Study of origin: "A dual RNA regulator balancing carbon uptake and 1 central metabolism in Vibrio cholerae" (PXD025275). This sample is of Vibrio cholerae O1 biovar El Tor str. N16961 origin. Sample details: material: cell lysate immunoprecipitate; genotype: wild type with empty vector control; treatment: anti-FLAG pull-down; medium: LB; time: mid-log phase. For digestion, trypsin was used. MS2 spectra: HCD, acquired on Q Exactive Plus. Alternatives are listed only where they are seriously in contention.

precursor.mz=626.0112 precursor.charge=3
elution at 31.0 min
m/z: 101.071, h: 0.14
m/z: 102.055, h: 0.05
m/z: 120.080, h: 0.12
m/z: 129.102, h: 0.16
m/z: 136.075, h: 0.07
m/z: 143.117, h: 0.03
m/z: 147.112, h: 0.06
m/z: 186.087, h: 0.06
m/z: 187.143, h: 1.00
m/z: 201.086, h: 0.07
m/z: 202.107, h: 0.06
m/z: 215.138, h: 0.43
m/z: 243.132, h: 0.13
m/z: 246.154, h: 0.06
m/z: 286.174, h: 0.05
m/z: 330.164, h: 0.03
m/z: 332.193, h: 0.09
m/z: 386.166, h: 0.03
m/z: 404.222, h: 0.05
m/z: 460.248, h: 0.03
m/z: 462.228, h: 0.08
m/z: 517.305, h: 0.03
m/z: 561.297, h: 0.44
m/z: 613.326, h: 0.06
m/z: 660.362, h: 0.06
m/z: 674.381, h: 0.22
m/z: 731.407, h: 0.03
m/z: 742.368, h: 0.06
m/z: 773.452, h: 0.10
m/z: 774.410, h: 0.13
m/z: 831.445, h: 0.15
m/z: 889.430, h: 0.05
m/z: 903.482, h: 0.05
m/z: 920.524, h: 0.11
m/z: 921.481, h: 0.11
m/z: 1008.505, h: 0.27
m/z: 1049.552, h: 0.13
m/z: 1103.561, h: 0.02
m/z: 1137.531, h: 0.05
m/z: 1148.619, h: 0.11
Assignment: TLAEGQKVEFVITQGQK - 0.99
Calculated monoisotopic mass: 1875.0102 Da | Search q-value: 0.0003 | Source protein: Cold shock DNA-binding domain protein (VC_A0184, Q9KMY2) | Location: 43-59 | Organism: Vibrio cholerae | Observed mass: 1875.012 Da
Marked peaks: imm. Q = 101.071; imm. E = 102.055; imm. F = 120.080; y1-H2O = 129.102; y1 = 147.112; internal-GQ = 186.087; a2 = 187.143; internal-AE = 201.086; b2 = 215.138; b3 = 286.174; y3 = 332.193; internal-AEGQ = 386.166; y4 = 460.248; y5 = 561.297; y6 = 674.381; y13 2+ = 731.407; y7 = 773.452; y15 2+ = 831.445; y8-NH3 = 903.482; y8 = 920.524; y9 = 1049.552; b10 = 1103.561; y10 = 1148.619